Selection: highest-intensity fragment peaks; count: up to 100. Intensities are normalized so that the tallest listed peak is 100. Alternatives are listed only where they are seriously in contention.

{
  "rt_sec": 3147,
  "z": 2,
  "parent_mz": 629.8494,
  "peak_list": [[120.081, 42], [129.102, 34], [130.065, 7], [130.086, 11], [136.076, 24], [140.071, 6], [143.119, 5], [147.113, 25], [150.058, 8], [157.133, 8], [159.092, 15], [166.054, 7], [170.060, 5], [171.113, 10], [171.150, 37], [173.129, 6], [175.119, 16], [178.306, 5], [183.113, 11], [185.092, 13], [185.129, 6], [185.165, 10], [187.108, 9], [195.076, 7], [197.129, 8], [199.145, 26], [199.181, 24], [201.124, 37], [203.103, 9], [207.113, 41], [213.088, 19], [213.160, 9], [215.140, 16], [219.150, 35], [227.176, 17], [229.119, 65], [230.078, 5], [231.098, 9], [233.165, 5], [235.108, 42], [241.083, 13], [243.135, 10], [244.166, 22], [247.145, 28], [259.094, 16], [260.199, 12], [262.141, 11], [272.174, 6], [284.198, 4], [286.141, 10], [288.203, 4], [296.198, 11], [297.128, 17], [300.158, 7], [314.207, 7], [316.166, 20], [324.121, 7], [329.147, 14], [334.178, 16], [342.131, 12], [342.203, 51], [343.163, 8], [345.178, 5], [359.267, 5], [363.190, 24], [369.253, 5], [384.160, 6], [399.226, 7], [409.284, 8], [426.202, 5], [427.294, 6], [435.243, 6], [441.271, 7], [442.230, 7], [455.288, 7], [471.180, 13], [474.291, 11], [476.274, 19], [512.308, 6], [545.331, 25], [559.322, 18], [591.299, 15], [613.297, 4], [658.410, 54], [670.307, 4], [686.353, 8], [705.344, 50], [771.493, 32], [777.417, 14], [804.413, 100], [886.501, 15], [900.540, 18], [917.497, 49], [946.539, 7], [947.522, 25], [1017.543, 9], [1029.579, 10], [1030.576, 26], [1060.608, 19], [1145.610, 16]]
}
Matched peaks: 147.113 (y1 +K), 262.141 (y2 +D), 363.190 (y3 +T), 476.274 (y4 +L), 591.299 (y5 +D), 705.344 (y6 +N), 804.413 (y7 +V), 917.497 (y8 +L), 1030.576 (y9 +L), 1145.610 (y10 +D), 229.119 (b2 +LD), 342.203 (b3 +L), 455.288 (b4 +L), 129.102 (y1-H2O), 130.086 (y1-NH3), 345.178 (y3-H2O), 201.124 (a2), 314.207 (a3), 427.294 (a4), 329.147 (internal VND), 343.163 (internal NDL), 441.271 (internal DLLV), 442.230 (internal LVND)
Possible sequences:
1. LDLLVNDLTDK - high
Mods: none | Calculated monoisotopic mass: 1257.6816 Da | Mass error: +2.1 ppm | Matched intensity: 36% | Bonds covered: 10 of 10 | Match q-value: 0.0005 | Neutral mass: 1257.684 Da

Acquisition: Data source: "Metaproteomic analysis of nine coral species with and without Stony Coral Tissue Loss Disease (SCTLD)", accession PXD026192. Conditions of this sample: organism: Pseudodiploria clivosa; material: coral nubbin (tissue with skeleton). The protein sample was treated with trypsin for digestion. The instrument used was Orbitrap Fusion Lumos.